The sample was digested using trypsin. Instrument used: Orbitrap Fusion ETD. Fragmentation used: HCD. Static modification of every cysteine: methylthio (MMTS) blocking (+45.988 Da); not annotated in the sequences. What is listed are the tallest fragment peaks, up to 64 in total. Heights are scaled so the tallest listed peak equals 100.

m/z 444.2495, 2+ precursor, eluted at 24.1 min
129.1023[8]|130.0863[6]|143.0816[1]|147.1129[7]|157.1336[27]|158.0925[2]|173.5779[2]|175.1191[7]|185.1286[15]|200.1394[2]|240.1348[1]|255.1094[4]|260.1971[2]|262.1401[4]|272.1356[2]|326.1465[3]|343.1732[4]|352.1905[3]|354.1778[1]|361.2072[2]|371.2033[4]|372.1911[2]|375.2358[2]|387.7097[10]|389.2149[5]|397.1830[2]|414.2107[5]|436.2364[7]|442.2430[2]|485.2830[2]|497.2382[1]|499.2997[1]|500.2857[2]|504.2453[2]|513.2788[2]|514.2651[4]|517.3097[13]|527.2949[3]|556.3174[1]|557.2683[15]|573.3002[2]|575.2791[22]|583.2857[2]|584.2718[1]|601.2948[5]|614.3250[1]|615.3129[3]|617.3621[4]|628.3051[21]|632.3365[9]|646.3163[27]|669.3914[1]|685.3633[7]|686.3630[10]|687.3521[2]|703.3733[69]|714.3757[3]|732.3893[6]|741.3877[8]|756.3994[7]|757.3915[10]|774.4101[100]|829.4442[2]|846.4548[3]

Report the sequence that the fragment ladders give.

The uncharged mass of the precursor at m/z 444.2495 (2+) is 886.484 Da.

y series, read from the C-terminus, starting from water plus a proton (19.018):
y1 147.1129: +128.0951 = K
y2 262.1401: +115.0272 = D
y3 361.2072: +99.0671 = V
y4 517.3097: +156.1025 = R
y5 632.3365: +115.0268 = D
y6 703.3733: +71.0368 = A
y7 774.4101: +71.0368 = A
Step from the last y ion to MH+: 113.08 = L/I

b series read N-terminus first; origin at a proton (1.007):
b2 185.1286: +184.1213 = a gap (could be A + L/I, in either order)
b ion 527.2949: +342.1663 = a gap (could be R + W, in either order)
b ion 741.3877: +214.0928 = a gap (could be D + V, in either order)
Subtracting water and the last b ion from MH+: 128.09 = K

So the match is IAADRVDK, and its mass works out to 886.487 Da. The ladders do not distinguish L from I.

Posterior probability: 0.99
Assignments: 147.1129 -> y1+, 262.1401 -> y2+, 361.2072 -> y3+, 517.3097 -> y4+, 632.3365 -> y5+, 703.3733 -> y6+, 352.1905 -> y6++, 774.4101 -> y7+, 387.7097 -> y7++, 185.1286 -> b2+, 527.2949 -> b5+, 741.3877 -> b7+, 129.1023 -> y1-H2O+, 130.0863 -> y1-NH3+, 499.2997 -> y4-H2O+, 500.2857 -> y4-NH3+, 614.3250 -> y5-H2O+, 615.3129 -> y5-NH3+, 685.3633 -> y6-H2O+, 756.3994 -> y7-H2O+, 757.3915 -> y7-NH3+, 157.1336 -> a2+, 143.0816 -> int(AA), 272.1356 -> int(DR), 343.1732 -> int(ADR), 371.2033 -> int(DRV), 414.2107 -> int(AADR), 442.2430 -> int(ADRV)